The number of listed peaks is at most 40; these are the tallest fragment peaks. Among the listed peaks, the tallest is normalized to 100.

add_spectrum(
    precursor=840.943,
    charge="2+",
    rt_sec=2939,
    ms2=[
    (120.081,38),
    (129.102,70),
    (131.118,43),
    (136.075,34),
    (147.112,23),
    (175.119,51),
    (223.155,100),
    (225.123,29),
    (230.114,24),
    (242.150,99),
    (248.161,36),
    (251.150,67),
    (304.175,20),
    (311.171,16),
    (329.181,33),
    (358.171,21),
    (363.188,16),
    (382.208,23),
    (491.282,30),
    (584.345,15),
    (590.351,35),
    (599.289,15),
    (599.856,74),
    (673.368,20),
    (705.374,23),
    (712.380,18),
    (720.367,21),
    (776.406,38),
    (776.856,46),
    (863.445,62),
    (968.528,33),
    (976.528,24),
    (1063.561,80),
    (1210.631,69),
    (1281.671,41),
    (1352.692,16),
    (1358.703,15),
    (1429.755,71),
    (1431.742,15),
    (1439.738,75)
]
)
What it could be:
1. IQSAAFSISADVKDTK (confidence 99%)
Theoretical neutral mass: 1679.8730 Da | Backbone bonds with an ion: 13 of 15 | Protein match: YLP motif-containing protein 1 (Ylpm1, D3YWX2) | Location: 878-893 | Protein's organism: Mus musculus | Order not fixed by the main ion series: I1-Q2, S7-I8
Interpreted peaks: {"b2+": 242.150, "y10+": 1063.561, "y14+": 1439.738, "y1-H2O+": 129.102, "y11+": 1210.631, "y8+": 863.445, "y12+": 1281.671, "y7+": 776.406, "immonium F": 120.081, "y2+": 248.161, "y5+": 590.351, "b3+": 329.181, "y4+": 491.282, "b2-NH3+": 225.123, "int(SAA)": 230.114, "y1+": 147.112, "b4-H2O+": 382.208, "y6+": 705.374, "int(QSAA)": 358.171, "y14++": 720.367, "y13+": 1352.692, "y3+": 363.188, "b3-H2O+": 311.171}

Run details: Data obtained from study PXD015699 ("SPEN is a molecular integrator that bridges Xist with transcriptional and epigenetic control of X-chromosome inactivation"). The sample under study is from Mus musculus. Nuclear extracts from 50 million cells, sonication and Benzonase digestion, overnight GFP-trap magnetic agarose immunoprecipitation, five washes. The sample: material: nuclear extract; extract: GFP-trap immunoprecipitate. The proteins had been digested by trypsin. The mass spectrometer used was Q Exactive HF-X, with HCD as the fragmentation method.